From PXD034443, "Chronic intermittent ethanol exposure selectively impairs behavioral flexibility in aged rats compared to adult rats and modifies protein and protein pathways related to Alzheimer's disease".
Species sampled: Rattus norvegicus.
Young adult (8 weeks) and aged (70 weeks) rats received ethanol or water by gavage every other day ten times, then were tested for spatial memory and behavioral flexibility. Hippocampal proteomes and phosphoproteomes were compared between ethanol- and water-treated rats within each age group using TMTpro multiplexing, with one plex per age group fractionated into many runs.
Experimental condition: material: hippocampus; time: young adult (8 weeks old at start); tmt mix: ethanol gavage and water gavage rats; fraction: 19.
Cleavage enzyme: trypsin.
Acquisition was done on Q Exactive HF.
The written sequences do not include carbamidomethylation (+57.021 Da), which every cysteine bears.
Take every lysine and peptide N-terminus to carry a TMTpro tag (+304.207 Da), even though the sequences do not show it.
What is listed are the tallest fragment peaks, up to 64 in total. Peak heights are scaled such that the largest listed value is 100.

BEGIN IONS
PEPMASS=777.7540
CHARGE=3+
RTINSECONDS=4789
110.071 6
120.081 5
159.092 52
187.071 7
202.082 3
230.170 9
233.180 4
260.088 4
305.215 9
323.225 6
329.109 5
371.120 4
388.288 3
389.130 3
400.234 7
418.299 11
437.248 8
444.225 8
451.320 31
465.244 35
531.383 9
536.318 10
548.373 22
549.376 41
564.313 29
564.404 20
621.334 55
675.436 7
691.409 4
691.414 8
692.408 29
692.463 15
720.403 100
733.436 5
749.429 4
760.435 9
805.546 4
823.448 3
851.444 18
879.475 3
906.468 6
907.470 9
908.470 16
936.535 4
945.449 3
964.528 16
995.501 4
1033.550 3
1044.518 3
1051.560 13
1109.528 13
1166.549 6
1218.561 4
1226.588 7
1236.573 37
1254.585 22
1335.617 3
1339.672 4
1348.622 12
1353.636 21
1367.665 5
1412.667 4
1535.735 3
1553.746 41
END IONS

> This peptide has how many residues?
A total of 14 residues.

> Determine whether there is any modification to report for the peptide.
Nope.

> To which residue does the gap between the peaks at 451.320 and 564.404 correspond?
Subtraction gives 113.084, which matches the residue mass of leucine or isoleucine (L/I) (113.084).

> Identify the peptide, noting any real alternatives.
ILCCISCNSNIQIK
Posterior probability: 99%

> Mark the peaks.
  451.320 y1
  564.404 y2
  851.444 b4
  964.528 b5
  692.463 y3
  1051.560 b6
  418.299 b1
  305.215 intact tag
  531.383 b2
  691.414 b3
  675.436 y3-NH3
  805.546 y4
  936.535 a5
  1412.667 b9
  823.448 a4
  1033.550 b6-H2O

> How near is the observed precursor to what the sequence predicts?
The deviation from the calculated m/z of 777.7541 is -0.2 ppm.

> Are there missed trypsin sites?
None present.

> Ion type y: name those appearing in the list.
y1, y2, y3 and y4.

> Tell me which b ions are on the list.
b1, b2, b3, b4, b5, b6 and b9.